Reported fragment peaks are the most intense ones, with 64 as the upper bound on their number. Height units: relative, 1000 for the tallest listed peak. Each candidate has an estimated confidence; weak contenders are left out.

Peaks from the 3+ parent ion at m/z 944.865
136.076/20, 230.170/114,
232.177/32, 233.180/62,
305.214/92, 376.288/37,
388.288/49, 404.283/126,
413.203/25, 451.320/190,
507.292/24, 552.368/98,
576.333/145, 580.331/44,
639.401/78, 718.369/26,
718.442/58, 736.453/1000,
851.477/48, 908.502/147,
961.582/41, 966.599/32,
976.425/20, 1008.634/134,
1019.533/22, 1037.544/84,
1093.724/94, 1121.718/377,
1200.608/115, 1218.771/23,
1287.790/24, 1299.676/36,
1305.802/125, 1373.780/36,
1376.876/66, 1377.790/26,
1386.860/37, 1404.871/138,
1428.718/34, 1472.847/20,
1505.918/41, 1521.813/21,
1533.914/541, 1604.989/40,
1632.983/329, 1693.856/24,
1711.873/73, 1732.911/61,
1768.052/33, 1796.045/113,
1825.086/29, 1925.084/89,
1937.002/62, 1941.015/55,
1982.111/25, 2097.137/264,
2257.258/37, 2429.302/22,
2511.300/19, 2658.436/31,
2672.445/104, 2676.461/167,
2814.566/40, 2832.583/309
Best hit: [TMTpro]-VGDK[TMTpro]LPSVEVYEGDPSTK[TMTpro]
Reliability: firm
PTMs: a TMTpro tag on the N-terminus, a TMTpro tag on K4 and a TMTpro tag on K18; Molecular formula: C108[13C]21H209N23[15N]6O40; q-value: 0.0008; Protein match: Peroxiredoxin-5 (PRDX5, A0A9F2R2Y3); Observed mass: 2831.573 Da; Order not fixed by the main ion series: G2-D3
Fragment annotation:
y1: 451.320
y2: 552.368
y3: 639.401
y4: 736.453
y5: 851.477
y6: 908.502
y7: 1037.544
y8: 1200.608
y9: 1299.676
y10: 1428.718
y13: 1711.873
y15: 2257.258
y17: 2429.302
b1: 404.283
b3: 576.333
b4: 1008.634
b5: 1121.718
b6: 1218.771
b7: 1305.802
b8: 1404.871
b9: 1533.914
b10: 1632.983
b11: 1796.045
b12: 1925.084
b13: 1982.111
b14: 2097.137
y4-H2O: 718.442
y7-H2O: 1019.533
y13-H2O: 1693.856
b7-H2O: 1287.790
b8-H2O: 1386.860
a1: 376.288
a5: 1093.724
a8: 1376.876
a9: 1505.918
a10: 1604.989
a11: 1768.052
precursor: 2832.583
internal-PSVE: 413.203
immonium Y: 136.076
intact tag: 305.214

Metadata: Sample: Python bivittatus. The protease here was trypsin. Recorded on Q Exactive HF-X. The peak lists were processed by MaxQuant, which moves fragments of known charge to their 1+ m/z.